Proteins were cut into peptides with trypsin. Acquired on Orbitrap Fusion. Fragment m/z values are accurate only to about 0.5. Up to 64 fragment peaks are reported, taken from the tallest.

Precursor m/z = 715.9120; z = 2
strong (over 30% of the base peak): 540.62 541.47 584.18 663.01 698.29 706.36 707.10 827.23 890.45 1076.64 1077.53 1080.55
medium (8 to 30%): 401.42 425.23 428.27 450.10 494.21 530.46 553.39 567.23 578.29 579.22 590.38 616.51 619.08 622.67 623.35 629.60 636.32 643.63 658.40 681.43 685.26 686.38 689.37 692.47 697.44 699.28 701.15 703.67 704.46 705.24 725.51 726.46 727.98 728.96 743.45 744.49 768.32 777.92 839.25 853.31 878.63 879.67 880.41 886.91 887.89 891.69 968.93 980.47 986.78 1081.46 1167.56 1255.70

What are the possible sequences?
- IAAVWFGGVEILR | confident, 99%

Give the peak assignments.
401.42,y3
530.46,y4
629.60,y5
707.10,precursor-H2O^2+
726.46,y7-NH3
743.45,y7
890.45,y8
1076.64,y9
1077.53,y9 M+1